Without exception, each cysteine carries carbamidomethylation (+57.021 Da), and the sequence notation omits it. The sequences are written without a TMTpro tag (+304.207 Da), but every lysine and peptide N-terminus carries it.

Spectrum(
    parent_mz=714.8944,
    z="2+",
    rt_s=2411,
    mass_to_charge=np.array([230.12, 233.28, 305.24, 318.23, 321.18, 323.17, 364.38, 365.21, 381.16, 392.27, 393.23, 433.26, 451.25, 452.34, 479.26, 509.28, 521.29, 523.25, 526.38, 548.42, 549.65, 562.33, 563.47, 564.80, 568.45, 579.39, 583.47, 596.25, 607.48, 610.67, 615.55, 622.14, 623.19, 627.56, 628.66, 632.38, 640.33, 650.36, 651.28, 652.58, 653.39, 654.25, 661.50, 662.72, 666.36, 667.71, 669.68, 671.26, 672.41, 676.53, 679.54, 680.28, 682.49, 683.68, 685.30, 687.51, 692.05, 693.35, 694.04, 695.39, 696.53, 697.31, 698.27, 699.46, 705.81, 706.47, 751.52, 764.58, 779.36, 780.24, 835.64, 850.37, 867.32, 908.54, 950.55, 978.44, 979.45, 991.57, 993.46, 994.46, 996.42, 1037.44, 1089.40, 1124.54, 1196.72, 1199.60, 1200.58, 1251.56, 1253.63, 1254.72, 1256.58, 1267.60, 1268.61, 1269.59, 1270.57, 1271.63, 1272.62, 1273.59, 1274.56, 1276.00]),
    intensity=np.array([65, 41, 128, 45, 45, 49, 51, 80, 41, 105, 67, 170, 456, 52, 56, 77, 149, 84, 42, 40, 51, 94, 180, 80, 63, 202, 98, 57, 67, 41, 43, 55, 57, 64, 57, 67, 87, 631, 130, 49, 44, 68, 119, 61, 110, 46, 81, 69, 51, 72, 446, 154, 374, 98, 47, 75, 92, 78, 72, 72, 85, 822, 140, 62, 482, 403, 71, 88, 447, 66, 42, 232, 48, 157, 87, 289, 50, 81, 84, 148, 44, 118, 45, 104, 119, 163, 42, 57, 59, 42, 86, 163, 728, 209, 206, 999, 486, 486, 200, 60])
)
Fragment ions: 364.38 -> a(1)+ | 392.27 -> b(1)+ | 433.26 -> y(1)-H2O+ | 451.25 -> y(1)+ | 452.34 -> y(1)+ isotope | 521.29 -> b(2)+ | 562.33 -> y(2)-NH3+ | 579.39 -> y(2)+ | 650.36 -> y(3)+ or b(3)+ | 705.81 -> precursor-H2O++ | 779.36 -> y(4)+ or b(4)+ | 850.37 -> b(5)+ | 908.54 -> y(5)+ | 978.44 -> b(6)+ | 979.45 -> b(6)+ isotope | 1037.44 -> y(6)+
Likeliest peptide: SEEEAQK
Confidence: probable, 95%
PTMs: only the fixed ones
Elemental formula: C48[13C]14H103N11[15N]4O22
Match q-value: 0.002
Observed mass: 1427.774 Da
Order not shown by the fragments: E3-A5

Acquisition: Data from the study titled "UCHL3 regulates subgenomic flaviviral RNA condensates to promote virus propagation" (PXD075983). The sample under study is from Homo sapiens. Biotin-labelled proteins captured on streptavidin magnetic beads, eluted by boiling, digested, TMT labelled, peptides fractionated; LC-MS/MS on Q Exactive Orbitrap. Sample details: strain: HEK293; material: streptavidin pulldown of cell lysate; extract: biotinylated proteins (BASU proximity labelling, streptavidin enrichment); mixed conditions: ZIKV sfRNA-BoxB or control RNA motif, Zika virus or mock infection. The enzyme used for digestion was trypsin. Instrument used: Q Exactive HF. Fragmentation used: CID. Expect fragment mass errors of up to 0.5 m/z.